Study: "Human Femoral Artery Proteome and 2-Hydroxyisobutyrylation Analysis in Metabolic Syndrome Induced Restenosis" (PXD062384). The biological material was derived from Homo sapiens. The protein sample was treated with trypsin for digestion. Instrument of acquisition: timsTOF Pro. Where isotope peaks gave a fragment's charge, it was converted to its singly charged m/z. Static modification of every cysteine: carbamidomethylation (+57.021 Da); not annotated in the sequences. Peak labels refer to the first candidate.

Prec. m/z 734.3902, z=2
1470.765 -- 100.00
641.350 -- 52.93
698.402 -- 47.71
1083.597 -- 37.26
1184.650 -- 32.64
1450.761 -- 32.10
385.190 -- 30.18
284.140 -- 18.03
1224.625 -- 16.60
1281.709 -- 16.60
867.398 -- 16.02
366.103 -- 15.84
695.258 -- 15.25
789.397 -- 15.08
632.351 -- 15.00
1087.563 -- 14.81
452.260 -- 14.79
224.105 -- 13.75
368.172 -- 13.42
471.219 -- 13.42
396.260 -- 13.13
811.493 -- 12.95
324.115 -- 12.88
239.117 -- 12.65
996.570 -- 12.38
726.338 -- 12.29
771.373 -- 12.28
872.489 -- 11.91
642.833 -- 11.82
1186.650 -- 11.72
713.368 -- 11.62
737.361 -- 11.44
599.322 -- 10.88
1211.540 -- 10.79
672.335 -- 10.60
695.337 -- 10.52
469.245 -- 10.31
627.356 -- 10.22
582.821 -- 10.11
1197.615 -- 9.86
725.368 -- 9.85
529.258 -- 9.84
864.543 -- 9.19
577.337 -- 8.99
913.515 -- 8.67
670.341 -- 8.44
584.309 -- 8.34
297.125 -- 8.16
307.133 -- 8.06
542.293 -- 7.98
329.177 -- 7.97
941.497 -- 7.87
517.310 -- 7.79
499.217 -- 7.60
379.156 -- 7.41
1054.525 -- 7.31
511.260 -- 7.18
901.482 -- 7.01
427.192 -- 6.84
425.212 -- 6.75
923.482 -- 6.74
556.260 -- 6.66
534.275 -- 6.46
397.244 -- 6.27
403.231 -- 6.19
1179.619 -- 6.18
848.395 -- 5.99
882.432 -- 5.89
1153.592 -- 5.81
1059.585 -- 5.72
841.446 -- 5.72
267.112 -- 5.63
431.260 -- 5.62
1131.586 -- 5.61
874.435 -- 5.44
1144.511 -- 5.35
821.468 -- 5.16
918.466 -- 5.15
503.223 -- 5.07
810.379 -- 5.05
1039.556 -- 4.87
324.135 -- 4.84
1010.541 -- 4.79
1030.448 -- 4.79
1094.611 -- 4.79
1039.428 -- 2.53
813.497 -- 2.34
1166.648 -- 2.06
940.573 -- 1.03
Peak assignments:
698.402	y6
811.493	y7 +L
996.570	y9 +GQ
1083.597	y10 +S
1184.650	y11 +T
1281.709	y12 +P
641.350	y12²⁺
284.140	b2 +WP
385.190	b3 +T
1087.563	b10
1224.625	b11 +H
1166.648	y11-H2O
584.309	y11-NH3²⁺
632.351	y12-H2O²⁺
471.219	internal-PTSGQ
Candidate: WPTSGQLFLGHPK
Confidence: near certain
PTMs: none
Molecular formula: C70H102N18O17
Monoisotopic mass: 1466.7670 Da
Precursor mass error: -0.8 ppm
Explained intensity: 31%
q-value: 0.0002
From protein: Plasma alpha-L-fucosidase (FUCA2, Q9BTY2)
Order not fixed by the main ion series: G5-Q6, F8-G10, P12-K13